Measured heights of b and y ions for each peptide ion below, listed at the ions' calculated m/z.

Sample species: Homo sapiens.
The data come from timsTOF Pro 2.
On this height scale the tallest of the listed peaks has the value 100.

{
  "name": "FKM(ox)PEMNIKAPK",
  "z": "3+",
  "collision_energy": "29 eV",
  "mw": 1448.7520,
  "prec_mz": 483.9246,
  "x": [244.166, 276.171, 315.203, 423.206, 443.298, 514.284, 520.259, 556.382, 587.802, 649.301, 670.425, 780.342, 801.465, 894.385, 930.508, 1007.469],
  "relInt": [74, 62, 27, 100, 94, 98, 25, 25, 99, 30, 27, 12, 34, 11, 30, 44],
  "ion": ["y(2)", "b(2)", "y(3)", "b(3)", "y(4)", "y(9)++", "b(4)", "y(5)", "y(10)++", "b(5)", "y(6)", "b(6)", "y(7)", "b(7)", "y(8)", "b(8)"]
}

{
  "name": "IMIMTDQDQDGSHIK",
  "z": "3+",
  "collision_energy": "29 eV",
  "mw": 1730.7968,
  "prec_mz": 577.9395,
  "x": [245.132, 484.288, 541.309, 571.757, 622.281, 656.336, 744.343, 899.422, 1243.555, 1374.595],
  "relInt": [43, 63, 74, 49, 100, 28, 37, 57, 49, 65],
  "ion": ["b(2)", "y(4)", "y(5)", "y(10)++", "y(11)++", "y(6)", "y(13)++", "y(8)", "y(11)", "y(12)"]
}

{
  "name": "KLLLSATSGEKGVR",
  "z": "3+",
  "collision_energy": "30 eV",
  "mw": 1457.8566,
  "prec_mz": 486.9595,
  "x": [242.186, 323.188, 331.209, 366.704, 417.227, 452.746, 459.304, 468.354, 496.262, 552.804, 555.386, 588.346, 593.346, 609.346, 645.368, 665.888, 732.400, 833.448, 904.485, 991.517, 1104.601],
  "relInt": [43, 58, 58, 61, 59, 72, 77, 62, 16, 67, 33, 58, 51, 83, 30, 77, 99, 71, 48, 80, 100],
  "ion": ["b(2)", "y(6)++", "y(3)", "y(7)++", "y(8)++", "y(9)++", "y(4)", "b(4)", "y(10)++", "y(11)++", "b(5)", "y(5)", "b(12)++", "y(12)++", "y(6)", "y(13)++", "y(7)", "y(8)", "y(9)", "y(10)", "y(11)"]
}

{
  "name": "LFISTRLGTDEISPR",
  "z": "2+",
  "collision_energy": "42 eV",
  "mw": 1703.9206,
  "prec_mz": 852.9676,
  "x": [359.204, 374.244, 461.276, 472.288, 601.330, 718.425, 831.509, 874.427, 987.511, 989.578, 1104.605, 1233.647, 1433.763, 1530.816],
  "relInt": [71, 100, 16, 66, 56, 15, 37, 15, 15, 29, 63, 31, 47, 16],
  "ion": ["y(3)", "b(3)", "b(4)", "y(4)", "y(5)", "b(6)", "b(7)", "y(8)", "y(9)", "b(9)", "b(10)", "b(11)", "b(13)", "b(14)"]
}

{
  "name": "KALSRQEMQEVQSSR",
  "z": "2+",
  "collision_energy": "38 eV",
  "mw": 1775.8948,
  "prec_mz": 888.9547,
  "x": [556.357, 576.310, 813.458, 1072.557, 1201.599, 1221.553],
  "relInt": [77, 32, 35, 100, 42, 65],
  "ion": ["b(5)", "y(5)", "b(7)", "b(9)", "b(10)", "y(10)"]
}

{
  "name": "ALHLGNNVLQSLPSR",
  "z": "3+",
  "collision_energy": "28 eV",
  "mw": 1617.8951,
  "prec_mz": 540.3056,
  "x": [322.187, 359.204, 360.693, 435.271, 472.288, 492.293, 559.320, 606.336, 679.383, 687.378, 720.379, 800.462, 819.447, 932.531, 1013.574, 1147.622],
  "relInt": [6, 17, 7, 8, 6, 25, 48, 15, 20, 100, 45, 37, 16, 13, 7, 6],
  "ion": ["b(3)", "y(3)", "b(7)++", "b(4)", "y(4)", "b(5)", "y(5)", "b(6)", "b(13)++", "y(6)", "b(7)", "y(7)", "b(8)", "b(9)", "y(9)", "b(11)"]
}

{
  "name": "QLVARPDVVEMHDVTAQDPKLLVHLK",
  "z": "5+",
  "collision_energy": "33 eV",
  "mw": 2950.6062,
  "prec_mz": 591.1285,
  "x": [260.197, 397.256, 425.797, 440.256, 474.324, 496.324, 531.837, 609.408, 722.492, 780.436, 850.587, 947.640],
  "relInt": [93, 51, 21, 42, 84, 44, 100, 19, 54, 18, 18, 18],
  "ion": ["y(2)", "y(3)", "y(7)++", "b(8)++", "y(8)++", "y(4)", "y(9)++", "y(5)", "y(6)", "b(7)", "y(7)", "y(8)"]
}

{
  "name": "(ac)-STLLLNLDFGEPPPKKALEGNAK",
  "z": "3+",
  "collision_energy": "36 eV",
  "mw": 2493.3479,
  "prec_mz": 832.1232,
  "x": [344.182, 389.214, 457.266, 570.350, 576.840, 625.367, 631.341, 684.393, 689.888, 718.399, 791.933, 797.477, 830.473, 849.446, 905.989, 963.010, 1019.552, 1055.621, 1059.572, 1076.094, 1132.636, 1152.674, 1249.726],
  "relInt": [100, 23, 65, 99, 13, 50, 22, 42, 42, 27, 36, 37, 43, 22, 67, 90, 33, 62, 10, 33, 25, 11, 40],
  "ion": ["b(3)", "y(4)", "b(4)", "b(5)", "y(11)++", "y(12)++", "y(6)", "b(6)", "y(13)++", "y(14)++", "y(15)++", "b(7)", "y(8)", "y(16)++", "y(17)++", "y(18)++", "y(19)++", "y(10)", "b(9)", "y(20)++", "y(21)++", "y(11)", "y(12)"]
}

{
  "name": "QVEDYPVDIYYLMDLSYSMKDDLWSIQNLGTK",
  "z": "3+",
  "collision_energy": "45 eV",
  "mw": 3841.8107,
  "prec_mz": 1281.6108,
  "x": [228.134, 357.177, 418.266, 472.204, 532.309, 635.267, 660.367, 773.452, 860.484, 993.485, 1046.563, 1050.027, 1059.499, 1285.079, 1311.135, 1342.593, 1392.667, 1506.722, 1604.783],
  "relInt": [73, 14, 18, 62, 66, 62, 36, 14, 32, 33, 32, 100, 47, 53, 59, 14, 15, 77, 88],
  "ion": ["b(2)", "b(3)", "y(4)", "b(4)", "y(5)", "b(5)", "y(6)", "y(7)", "y(8)", "y(17)++", "y(9)", "y(18)++", "b(9)", "b(21)++", "y(22)++", "b(22)++", "y(23)++", "y(25)++", "y(27)++"]
}

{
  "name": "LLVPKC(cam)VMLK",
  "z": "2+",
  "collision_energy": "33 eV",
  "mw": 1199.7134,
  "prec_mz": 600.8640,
  "x": [227.175, 260.197, 326.244, 391.237, 490.306, 650.336, 711.422, 778.431, 810.491, 875.484, 974.553, 1054.615, 1087.637],
  "relInt": [38, 21, 31, 24, 22, 25, 31, 35, 21, 100, 14, 6, 6],
  "ion": ["b(2)", "y(2)", "b(3)", "y(3)", "y(4)", "y(5)", "b(6)", "y(6)", "b(7)", "y(7)", "y(8)", "b(9)", "y(9)"]
}